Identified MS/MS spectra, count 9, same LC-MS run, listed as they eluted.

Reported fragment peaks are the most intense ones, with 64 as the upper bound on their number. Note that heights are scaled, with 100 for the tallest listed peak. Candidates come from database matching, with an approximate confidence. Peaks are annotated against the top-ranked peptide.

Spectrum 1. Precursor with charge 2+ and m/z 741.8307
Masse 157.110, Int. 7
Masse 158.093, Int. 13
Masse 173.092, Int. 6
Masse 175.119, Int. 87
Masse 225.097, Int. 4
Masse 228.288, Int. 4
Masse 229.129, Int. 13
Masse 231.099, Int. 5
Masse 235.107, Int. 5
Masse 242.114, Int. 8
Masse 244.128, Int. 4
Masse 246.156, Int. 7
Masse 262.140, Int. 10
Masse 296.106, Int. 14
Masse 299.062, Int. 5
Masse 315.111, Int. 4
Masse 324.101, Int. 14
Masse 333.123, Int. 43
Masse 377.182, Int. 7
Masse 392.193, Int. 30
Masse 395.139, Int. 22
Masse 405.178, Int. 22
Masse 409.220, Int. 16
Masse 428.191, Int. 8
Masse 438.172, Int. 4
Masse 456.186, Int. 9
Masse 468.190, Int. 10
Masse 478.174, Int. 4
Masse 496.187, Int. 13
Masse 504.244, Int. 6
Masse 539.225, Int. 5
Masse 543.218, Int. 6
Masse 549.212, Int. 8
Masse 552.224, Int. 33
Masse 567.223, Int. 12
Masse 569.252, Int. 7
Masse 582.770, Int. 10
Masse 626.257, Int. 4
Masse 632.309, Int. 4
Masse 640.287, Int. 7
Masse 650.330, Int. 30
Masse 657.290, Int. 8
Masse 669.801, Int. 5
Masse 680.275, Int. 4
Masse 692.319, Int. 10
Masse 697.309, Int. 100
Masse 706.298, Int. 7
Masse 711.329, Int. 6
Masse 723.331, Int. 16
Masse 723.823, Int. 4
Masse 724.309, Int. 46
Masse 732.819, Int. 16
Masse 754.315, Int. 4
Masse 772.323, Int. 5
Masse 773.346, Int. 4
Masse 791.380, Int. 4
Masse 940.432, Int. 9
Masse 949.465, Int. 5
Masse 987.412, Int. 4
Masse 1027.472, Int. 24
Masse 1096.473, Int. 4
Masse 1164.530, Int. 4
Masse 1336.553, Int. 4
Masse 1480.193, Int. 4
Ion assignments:
  262.140 y2 +DK
  711.329 y6
  940.432 y8 +TQ
  1027.472 y9 +S
  1164.530 y10 +H
  582.770 y10²⁺
  669.801 y12²⁺ +SS
  456.186 b5
  543.218 b6 +S
  772.323 b8 +TQ
  987.412 b10 +SQ
  1336.553 b13 +SFD
  244.128 y2-H2O
  438.172 b5-H2O
  626.257 b7-H2O
  754.315 b8-H2O
  428.191 a5
  732.819 parent-H2O²⁺
Possible identities:
- SGSSHSTQSQSFDK - 99%
Mods: none
Formula: C59H91N19O26
Monoisotopic mass: 1481.6383 Da
Precursor error: +5.8 ppm
Order not shown by the fragments: S1-G2, T7-Q8, S9-Q10, S11-F12

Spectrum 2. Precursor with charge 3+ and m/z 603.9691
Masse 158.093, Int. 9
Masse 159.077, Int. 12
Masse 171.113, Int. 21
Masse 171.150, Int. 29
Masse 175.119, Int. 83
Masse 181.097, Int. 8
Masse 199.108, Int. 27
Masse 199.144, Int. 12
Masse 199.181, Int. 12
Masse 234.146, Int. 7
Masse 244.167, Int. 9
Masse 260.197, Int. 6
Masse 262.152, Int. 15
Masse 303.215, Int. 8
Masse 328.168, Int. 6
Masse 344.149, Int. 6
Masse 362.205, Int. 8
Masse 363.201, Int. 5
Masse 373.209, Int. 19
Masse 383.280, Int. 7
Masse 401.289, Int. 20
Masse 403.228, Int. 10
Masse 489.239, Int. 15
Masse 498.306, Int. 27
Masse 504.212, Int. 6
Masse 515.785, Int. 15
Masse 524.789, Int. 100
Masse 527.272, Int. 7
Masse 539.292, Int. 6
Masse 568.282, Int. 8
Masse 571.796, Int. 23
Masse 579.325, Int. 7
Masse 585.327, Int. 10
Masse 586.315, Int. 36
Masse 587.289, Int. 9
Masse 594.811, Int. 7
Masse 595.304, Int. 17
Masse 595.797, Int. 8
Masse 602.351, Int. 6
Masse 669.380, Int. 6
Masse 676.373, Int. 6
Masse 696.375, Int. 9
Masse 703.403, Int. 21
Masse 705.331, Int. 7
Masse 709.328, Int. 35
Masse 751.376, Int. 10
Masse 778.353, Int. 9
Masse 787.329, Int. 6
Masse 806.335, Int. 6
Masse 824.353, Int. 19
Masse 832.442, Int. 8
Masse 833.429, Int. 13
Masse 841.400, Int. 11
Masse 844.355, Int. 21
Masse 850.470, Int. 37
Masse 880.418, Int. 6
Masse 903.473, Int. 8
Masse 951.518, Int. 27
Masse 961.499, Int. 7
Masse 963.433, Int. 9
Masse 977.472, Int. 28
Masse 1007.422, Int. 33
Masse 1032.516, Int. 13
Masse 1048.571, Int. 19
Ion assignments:
  175.119 y1 +R
  303.215 y2 +K
  579.325 y4 +FE
  751.376 y6 +GD
  880.418 y7 +E
  977.472 y8 +P
  489.239 y8²⁺
  841.400 y14²⁺
  696.375 b6
  833.429 b7 +H
  158.093 y1-NH3
Possible identities:
- KPQDNLHPEGDFEKR - 99%
Mods: none
Formula: C78H120N24O26
Monoisotopic mass: 1808.8806 Da
Precursor error: +2.7 ppm
Order not shown by the fragments: P2-L6, G10-D11, F12-E13

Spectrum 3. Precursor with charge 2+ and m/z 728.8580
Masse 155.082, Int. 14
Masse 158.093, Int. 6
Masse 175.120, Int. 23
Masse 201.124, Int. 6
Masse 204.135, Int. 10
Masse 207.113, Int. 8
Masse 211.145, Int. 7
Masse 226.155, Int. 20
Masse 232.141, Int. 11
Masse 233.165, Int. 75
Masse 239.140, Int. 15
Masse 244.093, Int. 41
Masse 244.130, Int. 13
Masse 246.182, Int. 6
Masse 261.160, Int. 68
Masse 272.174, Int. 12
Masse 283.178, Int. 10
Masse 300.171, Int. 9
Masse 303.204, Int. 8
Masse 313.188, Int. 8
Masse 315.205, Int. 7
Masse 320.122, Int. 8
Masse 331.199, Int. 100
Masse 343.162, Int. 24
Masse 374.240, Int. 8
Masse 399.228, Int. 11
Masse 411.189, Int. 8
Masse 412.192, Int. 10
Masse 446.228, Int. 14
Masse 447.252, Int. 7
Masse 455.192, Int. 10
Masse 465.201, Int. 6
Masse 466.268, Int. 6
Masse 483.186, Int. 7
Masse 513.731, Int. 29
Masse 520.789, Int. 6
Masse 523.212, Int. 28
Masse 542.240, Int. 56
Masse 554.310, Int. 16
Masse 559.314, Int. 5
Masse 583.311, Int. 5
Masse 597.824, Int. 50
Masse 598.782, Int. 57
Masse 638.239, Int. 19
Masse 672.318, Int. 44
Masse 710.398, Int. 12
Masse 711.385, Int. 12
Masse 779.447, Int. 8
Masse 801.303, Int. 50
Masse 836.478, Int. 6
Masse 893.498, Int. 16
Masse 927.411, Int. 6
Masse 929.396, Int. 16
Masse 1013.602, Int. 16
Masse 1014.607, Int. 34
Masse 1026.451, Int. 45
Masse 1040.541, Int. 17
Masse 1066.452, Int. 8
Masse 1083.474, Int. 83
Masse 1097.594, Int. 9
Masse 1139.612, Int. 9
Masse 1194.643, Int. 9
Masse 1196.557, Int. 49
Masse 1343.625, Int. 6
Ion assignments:
  175.120 y1 +R
  232.141 y2 +G
  523.212 y4 +C[Carbamidomethyl]M
  638.239 y5 +D
  801.303 y6 +Y
  929.396 y7 +K
  465.201 y7²⁺
  1026.451 y8 +P
  513.731 y8²⁺
  1083.474 y9 +G
  542.240 y9²⁺
  1196.557 y10 +L
  598.782 y10²⁺
  1343.625 y11 +F
  672.318 y11²⁺
  261.160 b2 +IF
  374.240 b3 +L
  158.093 y1-NH3
  1066.452 y9-NH3
  233.165 a2
  155.082 int(GP)
  226.155 int(PK)
  283.178 int(GPK)
Possible identities:
- IFLGPKYDC[Carbamidomethyl]MGR - 99%
Mods: carbamidomethylation on C9
Formula: C65H101N17O17S2
Monoisotopic mass: 1455.7003 Da
Precursor error: +0.8 ppm
Order not shown by the fragments: C9-M10

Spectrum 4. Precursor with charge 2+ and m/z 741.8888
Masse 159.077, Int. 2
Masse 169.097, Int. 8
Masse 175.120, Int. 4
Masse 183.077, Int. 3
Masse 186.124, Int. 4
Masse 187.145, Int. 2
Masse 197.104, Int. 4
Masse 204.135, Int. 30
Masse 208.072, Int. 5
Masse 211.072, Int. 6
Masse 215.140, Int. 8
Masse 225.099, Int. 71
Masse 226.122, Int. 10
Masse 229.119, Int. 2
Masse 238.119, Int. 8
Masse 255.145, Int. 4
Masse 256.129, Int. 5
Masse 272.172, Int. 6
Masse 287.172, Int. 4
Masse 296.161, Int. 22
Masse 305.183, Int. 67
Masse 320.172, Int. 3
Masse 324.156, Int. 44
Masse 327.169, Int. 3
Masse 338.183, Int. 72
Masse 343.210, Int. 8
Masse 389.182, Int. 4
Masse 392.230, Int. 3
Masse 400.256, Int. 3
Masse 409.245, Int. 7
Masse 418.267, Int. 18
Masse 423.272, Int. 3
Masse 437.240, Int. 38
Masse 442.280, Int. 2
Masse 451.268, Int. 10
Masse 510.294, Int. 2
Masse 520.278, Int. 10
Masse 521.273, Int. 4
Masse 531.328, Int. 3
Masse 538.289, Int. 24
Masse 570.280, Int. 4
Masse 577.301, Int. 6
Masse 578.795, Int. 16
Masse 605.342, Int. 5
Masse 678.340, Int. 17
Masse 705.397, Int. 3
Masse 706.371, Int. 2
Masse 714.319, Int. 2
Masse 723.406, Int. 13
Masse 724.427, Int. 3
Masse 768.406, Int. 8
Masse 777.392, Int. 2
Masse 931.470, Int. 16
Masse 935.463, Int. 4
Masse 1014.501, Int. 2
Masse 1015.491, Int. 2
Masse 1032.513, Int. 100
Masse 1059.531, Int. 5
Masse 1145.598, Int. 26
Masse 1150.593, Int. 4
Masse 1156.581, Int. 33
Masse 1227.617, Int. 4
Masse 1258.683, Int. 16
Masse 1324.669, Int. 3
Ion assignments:
  175.120 y1 +R
  272.172 y2 +P
  343.210 y3 +A
  777.392 y7
  935.463 y9 +SA
  1032.513 y10 +P
  1145.598 y11 +I
  1258.683 y12 +I
  225.099 b2 +SH
  338.183 b3 +I
  451.268 b4 +I
  255.145 y2-NH3
  1014.501 y10-H2O
  1015.491 y10-NH3
  320.172 b3-H2O
  197.104 a2
  423.272 a4
  169.097 int(AP)
Possible identities:
- SHIIPSAASFEAPR - 99%
Mods: none
Formula: C66H103N19O20
Monoisotopic mass: 1481.7627 Da
Precursor error: +0.2 ppm
From protein: L-type lectin-like domain-containing protein (101742130, A0A8R2AV13)
Order not shown by the fragments: S1-H2, S6-A7, A8-E11
Another precursor seems to contribute: ASPAPQYYYVAPR/2 at m/z 741.87, with b2 159.077, b3 256.129, b4 327.169, y4 442.280, y5 605.342, y6 768.406, y7 931.470, y8 1059.531, y9 1156.581, y10 1227.617, y11 1324.669

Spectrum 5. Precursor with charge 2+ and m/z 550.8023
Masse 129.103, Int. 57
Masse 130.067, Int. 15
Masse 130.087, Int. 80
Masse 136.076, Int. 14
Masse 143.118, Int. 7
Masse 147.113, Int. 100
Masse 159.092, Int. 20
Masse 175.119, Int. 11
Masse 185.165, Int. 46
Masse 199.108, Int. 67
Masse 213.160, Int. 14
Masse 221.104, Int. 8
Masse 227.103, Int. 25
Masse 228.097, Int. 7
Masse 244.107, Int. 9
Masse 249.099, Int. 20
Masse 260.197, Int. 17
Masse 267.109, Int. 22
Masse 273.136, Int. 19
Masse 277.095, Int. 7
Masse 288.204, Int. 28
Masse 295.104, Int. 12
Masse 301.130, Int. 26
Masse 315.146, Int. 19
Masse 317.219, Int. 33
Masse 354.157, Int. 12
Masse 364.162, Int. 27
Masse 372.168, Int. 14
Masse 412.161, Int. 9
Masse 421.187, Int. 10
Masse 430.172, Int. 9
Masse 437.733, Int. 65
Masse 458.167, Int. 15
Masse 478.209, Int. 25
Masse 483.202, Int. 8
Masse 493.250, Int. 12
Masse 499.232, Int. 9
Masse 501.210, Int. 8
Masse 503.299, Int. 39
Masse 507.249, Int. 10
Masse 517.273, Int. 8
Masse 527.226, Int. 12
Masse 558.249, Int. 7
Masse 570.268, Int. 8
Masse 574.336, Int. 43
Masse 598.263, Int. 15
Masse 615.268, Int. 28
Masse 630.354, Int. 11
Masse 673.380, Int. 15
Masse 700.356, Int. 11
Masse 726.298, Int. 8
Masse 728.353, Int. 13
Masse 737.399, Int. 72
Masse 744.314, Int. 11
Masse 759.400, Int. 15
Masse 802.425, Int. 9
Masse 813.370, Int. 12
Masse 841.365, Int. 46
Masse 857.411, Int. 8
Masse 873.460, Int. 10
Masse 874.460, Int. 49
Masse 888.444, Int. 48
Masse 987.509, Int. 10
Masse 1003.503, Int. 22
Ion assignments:
  175.119 y1 +R
  288.204 y2 +L
  517.273 y4 +ND
  630.354 y5 +L
  759.400 y6 +E
  888.444 y7 +E
  987.509 y8 +V
  213.160 b2 +LV
  185.165 a2
Possible identities:
- LVEELNDLR - 90%
Mods: none
Formula: C47H81N13O17
Monoisotopic mass: 1099.5873 Da
Precursor error: +2.5 ppm
Order not shown by the fragments: N6-D7

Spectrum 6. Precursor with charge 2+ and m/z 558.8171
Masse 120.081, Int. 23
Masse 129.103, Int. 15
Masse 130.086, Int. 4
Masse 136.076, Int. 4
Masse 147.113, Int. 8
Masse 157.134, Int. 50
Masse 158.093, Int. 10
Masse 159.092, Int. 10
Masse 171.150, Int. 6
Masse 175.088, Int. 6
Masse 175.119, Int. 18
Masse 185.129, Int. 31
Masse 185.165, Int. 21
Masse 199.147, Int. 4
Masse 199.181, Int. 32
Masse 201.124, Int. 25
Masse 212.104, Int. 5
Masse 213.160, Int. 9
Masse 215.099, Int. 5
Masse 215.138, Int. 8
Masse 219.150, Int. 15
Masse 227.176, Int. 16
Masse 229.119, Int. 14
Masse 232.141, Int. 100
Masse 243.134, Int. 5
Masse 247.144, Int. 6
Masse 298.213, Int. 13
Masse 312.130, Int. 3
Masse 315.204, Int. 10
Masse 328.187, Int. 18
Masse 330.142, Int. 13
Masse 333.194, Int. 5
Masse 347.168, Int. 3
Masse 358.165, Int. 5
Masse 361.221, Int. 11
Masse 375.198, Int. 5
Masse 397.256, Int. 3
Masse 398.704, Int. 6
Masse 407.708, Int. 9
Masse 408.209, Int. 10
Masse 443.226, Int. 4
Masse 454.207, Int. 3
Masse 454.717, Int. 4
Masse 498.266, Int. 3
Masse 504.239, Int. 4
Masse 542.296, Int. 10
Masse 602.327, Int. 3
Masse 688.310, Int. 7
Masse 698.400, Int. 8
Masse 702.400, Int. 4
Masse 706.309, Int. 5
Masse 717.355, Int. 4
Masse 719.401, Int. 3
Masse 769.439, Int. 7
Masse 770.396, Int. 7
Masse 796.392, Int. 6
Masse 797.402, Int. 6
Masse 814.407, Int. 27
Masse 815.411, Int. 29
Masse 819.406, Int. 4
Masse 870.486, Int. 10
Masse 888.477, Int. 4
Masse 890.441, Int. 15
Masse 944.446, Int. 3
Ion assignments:
  147.113 y1 +K
  397.256 y3 +HL
  698.400 y6 +GPF
  769.439 y7 +A
  870.486 y8 +T
  247.144 b2 +VF
  129.103 y1-H2O
  130.086 y1-NH3
  219.150 a2
  120.081 imm. F
Possible identities:
- VFTAGPFHLK - 90%
Mods: none
Formula: C55H81N13O12
Monoisotopic mass: 1115.6128 Da
Precursor error: +6.2 ppm
From protein: UDP-N-acetylglucosamine diphosphorylase (101746744, A0A089PRC4)
Order not shown by the fragments: V1-F2, G5-F7, H8-L9

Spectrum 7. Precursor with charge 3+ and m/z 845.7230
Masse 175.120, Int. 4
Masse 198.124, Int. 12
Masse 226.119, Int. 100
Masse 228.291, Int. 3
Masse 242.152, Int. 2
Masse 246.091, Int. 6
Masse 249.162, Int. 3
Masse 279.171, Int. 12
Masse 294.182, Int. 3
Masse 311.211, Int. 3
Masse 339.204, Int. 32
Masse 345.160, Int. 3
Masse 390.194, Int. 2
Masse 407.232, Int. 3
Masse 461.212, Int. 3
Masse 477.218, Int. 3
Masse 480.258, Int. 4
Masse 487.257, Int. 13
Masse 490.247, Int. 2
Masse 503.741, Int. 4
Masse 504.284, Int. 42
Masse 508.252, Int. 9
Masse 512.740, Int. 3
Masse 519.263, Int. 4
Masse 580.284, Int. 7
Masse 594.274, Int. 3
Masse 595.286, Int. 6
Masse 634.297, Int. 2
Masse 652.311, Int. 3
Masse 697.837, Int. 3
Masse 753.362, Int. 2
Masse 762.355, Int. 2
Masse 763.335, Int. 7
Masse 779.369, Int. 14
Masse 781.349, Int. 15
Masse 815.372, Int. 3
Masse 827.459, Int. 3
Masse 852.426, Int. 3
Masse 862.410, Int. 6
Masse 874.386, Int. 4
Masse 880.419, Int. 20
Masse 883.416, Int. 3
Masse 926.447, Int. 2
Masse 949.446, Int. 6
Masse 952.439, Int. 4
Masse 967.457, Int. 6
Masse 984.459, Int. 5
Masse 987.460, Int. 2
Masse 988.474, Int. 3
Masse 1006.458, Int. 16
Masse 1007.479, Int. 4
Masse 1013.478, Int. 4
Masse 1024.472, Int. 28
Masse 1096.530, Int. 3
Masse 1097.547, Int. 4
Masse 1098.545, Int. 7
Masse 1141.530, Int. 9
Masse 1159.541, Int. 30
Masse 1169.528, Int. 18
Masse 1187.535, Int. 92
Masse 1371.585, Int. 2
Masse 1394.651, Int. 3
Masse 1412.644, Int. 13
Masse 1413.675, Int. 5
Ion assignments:
  175.120 y1 +R
  519.263 y4 +QSE
  779.369 y6 +PY
  390.194 y6²⁺
  926.447 y7 +F
  1013.478 y8 +S
  1141.530 y9 +Q
  1371.585 y11 +DD
  246.091 b2 +MN
  345.160 b3 +V
  815.372 b6 +FHW
  952.439 b7 +H
  1394.651 b11
  697.837 b11²⁺
  762.355 y6-NH3
Possible identities:
- MNVFHWHIVDDQSFPYQSER - 90%
Mods: none
Formula: C115H159N31O33S
Monoisotopic mass: 2534.1437 Da
Precursor error: +1.4 ppm
Order not shown by the fragments: M1-N2, F4-W6, I8-V9, P15-Y16, Q17-E19

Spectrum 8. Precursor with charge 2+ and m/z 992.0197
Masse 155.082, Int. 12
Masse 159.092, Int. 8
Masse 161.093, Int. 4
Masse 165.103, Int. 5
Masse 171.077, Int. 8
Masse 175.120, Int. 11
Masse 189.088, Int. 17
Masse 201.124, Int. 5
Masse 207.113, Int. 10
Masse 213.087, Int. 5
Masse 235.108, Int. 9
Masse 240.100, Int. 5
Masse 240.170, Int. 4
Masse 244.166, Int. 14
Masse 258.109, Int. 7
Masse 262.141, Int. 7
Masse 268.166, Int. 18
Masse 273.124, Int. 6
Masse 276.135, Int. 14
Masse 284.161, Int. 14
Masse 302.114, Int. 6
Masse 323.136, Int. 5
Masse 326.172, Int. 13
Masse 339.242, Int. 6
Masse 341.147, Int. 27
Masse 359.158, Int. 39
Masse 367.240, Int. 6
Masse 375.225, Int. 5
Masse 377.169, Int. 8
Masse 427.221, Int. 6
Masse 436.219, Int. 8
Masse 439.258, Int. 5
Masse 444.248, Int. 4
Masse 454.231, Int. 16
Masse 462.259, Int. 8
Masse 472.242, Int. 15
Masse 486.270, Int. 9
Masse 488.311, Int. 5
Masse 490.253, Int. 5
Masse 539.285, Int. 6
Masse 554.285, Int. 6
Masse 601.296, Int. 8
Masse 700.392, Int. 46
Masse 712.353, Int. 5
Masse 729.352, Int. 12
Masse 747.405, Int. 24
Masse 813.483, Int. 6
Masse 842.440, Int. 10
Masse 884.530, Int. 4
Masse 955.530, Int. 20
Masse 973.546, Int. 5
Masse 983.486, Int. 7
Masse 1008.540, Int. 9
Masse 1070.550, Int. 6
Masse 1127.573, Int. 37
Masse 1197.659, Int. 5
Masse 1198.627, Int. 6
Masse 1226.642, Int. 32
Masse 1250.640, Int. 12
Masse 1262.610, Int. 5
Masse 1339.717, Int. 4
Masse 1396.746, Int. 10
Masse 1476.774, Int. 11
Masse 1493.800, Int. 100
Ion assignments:
  244.166 y2 +PK
  486.270 y4 +NQ
  601.296 y5 +D
  729.352 y6 +Q
  842.440 y7 +L
  955.530 y8 +L
  1070.550 y9 +D
  1127.573 y10 +G
  1226.642 y11 +V
  1339.717 y12 +I
  1396.746 y13 +G
  1493.800 y14 +P
  747.405 y14²⁺
  189.088 b2 +ST
  377.169 b4 +ST
  490.253 b5 +L
  1476.774 y14-NH3
  171.077 b2-H2O
  258.109 b3-H2O
  359.158 b4-H2O
  472.242 b5-H2O
  161.093 a2
  462.259 a5
  155.082 int(PG)
  268.166 int(LPG)
  539.285 int(PGIVGD)
Possible identities:
- STSTLPGIVGDLLQDNQPK - 90%
Mods: none
Formula: C85H143N23O31
Monoisotopic mass: 1982.0320 Da
Precursor error: -3.6 ppm
From protein: phospholipase A2 (A0A8R1WNI2)
Order not shown by the fragments: S1-T2, S3-T4, N16-Q17, P18-K19

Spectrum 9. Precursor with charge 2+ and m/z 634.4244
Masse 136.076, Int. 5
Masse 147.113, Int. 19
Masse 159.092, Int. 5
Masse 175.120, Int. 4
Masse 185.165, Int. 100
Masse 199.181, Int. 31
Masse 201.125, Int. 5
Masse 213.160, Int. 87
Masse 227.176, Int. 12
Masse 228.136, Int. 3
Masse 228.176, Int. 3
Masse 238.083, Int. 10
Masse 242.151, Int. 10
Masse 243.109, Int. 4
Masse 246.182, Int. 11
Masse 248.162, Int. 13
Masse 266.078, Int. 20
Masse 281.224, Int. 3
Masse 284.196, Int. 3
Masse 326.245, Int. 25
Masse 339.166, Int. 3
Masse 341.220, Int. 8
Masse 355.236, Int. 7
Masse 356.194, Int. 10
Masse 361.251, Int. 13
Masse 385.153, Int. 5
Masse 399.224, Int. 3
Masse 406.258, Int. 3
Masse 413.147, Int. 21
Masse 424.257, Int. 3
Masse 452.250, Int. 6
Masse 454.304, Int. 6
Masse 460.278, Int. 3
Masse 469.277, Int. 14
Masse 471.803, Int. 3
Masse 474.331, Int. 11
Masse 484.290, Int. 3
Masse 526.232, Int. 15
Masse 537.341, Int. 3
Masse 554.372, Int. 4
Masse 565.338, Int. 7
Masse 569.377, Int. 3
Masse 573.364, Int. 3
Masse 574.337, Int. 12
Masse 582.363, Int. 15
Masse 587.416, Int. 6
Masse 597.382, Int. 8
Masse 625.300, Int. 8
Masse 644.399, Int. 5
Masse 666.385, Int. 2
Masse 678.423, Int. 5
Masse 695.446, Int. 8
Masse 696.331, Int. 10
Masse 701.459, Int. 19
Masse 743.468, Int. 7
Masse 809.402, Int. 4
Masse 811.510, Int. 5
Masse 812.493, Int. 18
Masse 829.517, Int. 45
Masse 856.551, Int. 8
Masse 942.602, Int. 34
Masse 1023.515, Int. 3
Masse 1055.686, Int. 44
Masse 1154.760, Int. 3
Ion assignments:
  147.113 y1 +K
  248.162 y2 +T
  474.331 y4 +LL
  587.416 y5 +L
  701.459 y6 +N
  829.517 y7 +Q
  942.602 y8 +I
  471.803 y8²⁺
  1055.686 y9 +L
  1154.760 y10 +V
  213.160 b2 +LV
  326.245 b3 +L
  811.510 y7-H2O
  812.493 y7-NH3
  406.258 y7-H2O²⁺
  185.165 a2
  199.181 int(LI-CO)
  227.176 int(LI)
  228.136 int(NL)
  242.151 int(IQ)
  243.109 int(QN)
  341.220 int(NLL)
  355.236 int(LIQ)
  356.194 int(IQN)
  454.304 int(VLIQ)
  469.277 int(LIQN)
Possible identities:
- LVLIQNLLLTK - 99%
Mods: none
Formula: C60H110N14O15
Monoisotopic mass: 1266.8275 Da
Precursor error: +5.3 ppm
Order not shown by the fragments: none

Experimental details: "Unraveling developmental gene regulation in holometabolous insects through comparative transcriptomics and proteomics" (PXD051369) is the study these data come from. Sampled organism(s): Bombyx mori. Sample conditions: material: whole animal; time: pupa, day 3 post-pupation; stage: pupa. Digestion protease: trypsin. The instrument was Orbitrap Exploris 480, and the fragmentation method was HCD.